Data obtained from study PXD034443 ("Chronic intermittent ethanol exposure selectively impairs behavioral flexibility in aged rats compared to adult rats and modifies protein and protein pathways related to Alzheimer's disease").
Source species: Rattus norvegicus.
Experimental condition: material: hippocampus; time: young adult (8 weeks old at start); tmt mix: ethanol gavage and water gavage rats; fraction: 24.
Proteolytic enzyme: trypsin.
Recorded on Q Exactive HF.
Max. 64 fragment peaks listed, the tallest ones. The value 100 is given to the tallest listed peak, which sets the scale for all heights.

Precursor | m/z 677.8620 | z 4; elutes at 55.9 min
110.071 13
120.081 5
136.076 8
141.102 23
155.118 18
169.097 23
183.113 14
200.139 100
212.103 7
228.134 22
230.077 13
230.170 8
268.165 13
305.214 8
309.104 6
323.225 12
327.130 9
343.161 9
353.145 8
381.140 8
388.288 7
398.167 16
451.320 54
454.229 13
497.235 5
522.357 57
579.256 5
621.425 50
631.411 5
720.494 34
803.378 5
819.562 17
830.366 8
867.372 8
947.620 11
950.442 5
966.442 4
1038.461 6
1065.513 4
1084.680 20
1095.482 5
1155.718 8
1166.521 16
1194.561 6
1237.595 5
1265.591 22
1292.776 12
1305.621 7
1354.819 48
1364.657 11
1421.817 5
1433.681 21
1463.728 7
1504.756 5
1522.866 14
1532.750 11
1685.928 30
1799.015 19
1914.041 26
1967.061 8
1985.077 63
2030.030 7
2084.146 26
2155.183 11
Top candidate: NIDNPAVADIYTEHAHQVVVAK(tmtpro)
Posterior probability: 99%
Mods: a TMTpro tag on K22
Cleavages seen: 19 of 21
Annotated peaks:
m/z 451.320: y(1) +K(tmtpro)
m/z 522.357: y(2) +A
m/z 621.425: y(3) +V
m/z 720.494: y(4) +V
m/z 819.562: y(5) +V
m/z 947.620: y(6) +Q
m/z 1084.680: y(7) +H
m/z 1155.718: y(8) +A
m/z 1292.776: y(9) +H
m/z 1421.817: y(10) +E
m/z 1522.866: y(11) +T
m/z 1685.928: y(12) +Y
m/z 1799.015: y(13) +I
m/z 1914.041: y(14) +D
m/z 1985.077: y(15) +A
m/z 2084.146: y(16) +V
m/z 2155.183: y(17) +A
m/z 228.134: b(2) +NI
m/z 343.161: b(3) +D
m/z 1967.061: y(15)-18
m/z 200.139: a(2)
m/z 141.102: internal-PA-28
m/z 169.097: internal-PA
m/z 212.103: internal-NP
m/z 230.077: internal-DN
m/z 268.165: internal-PAV
m/z 327.130: internal-DNP
m/z 398.167: internal-DNPA
m/z 454.229: internal-PAVAD
m/z 110.071: immonium H
m/z 136.076: immonium Y
m/z 305.214: cleaved tag